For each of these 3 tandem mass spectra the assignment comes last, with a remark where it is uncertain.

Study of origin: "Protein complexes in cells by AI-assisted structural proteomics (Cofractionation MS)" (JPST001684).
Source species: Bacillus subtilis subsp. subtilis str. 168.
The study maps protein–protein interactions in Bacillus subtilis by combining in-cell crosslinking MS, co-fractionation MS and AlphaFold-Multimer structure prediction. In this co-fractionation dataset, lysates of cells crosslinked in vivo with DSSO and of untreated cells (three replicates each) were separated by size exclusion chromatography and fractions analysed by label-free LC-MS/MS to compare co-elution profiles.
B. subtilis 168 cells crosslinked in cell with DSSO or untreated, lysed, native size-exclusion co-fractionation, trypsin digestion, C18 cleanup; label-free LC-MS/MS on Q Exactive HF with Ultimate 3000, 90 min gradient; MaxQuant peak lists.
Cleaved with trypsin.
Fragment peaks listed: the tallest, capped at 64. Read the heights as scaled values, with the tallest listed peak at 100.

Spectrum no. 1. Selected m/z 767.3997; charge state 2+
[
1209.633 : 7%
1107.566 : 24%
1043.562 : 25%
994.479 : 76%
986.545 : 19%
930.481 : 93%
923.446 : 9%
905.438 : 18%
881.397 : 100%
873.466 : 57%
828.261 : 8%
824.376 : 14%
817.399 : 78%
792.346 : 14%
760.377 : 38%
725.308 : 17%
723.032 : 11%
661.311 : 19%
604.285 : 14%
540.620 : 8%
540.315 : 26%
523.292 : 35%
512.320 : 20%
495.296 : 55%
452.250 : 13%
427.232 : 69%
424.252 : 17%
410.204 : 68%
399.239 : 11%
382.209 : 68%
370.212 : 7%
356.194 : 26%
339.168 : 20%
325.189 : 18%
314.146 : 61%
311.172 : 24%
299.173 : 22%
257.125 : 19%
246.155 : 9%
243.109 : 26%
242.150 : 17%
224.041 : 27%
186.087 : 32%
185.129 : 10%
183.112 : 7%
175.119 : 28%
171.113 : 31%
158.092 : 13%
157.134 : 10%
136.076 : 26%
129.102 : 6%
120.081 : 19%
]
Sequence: LGANAILGVSM[+15.9949]AC[+71.0371]AR
Est. probability: 90%
Annotated peaks:
881.397 y8
930.481 y9-CH4SO
817.399 y8-CH4SO
994.479 y9
427.232 b5
410.204 b5-NH3
314.146 int(GANA)
760.377 y7-CH4SO
523.292 b6-NH3
186.087 int(AN)
171.113 b2
175.119 y1
243.109 int(GAN)
356.194 b4
540.315 b6
1043.562 b11
1107.566 y10
299.173 int(NAI)
339.168 b4-NH3
512.320 a6
257.125 int(ANA)
661.311 y6-CH4SO
242.150 b3
725.308 y6
824.376 y7
158.092 y1-NH3
399.239 a5
157.134 int(AI-CO)
185.129 int(AI)
246.155 y2

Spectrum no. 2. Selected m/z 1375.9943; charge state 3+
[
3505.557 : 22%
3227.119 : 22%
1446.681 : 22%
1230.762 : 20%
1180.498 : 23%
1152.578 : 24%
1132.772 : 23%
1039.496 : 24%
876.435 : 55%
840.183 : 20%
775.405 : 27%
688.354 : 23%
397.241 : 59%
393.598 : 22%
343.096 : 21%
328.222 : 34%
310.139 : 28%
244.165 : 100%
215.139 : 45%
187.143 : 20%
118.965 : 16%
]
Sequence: TILSLPLDENDEENPETAVTAENLAYMIYTSGTTGQPK
Est. probability: 60%
Could also be: something unlisted [40%]
Annotated peaks:
244.165 y2
397.241 b4-H2O
876.435 y9
215.139 b2
328.222 b3
775.405 y8
1039.496 y10
1152.578 y11
688.354 y7
1446.681 y13
187.143 a2

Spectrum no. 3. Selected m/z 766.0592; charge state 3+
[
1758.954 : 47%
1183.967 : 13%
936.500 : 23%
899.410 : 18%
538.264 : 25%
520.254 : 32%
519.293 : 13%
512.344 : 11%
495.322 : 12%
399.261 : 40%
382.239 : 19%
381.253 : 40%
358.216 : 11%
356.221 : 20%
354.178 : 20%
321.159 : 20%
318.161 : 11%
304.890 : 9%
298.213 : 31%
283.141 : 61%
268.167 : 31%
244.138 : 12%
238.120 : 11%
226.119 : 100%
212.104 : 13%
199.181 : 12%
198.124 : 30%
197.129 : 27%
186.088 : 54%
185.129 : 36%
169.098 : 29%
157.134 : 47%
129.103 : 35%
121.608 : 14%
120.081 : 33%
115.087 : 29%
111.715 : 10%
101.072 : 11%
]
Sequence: ANPAPPVGPALGQAGVNIM[+15.9949]GFC[+71.0371]K
Est. probability: 60%
Could also be: something unlisted [40%]
Annotated peaks:
226.119 int(GPA)
283.141 b3
186.088 b2
129.103 y1-H2O
120.081 F immonium
354.178 b4
321.159 y2
899.410 y7
519.293 int(PAPPVG)
101.072 Q immonium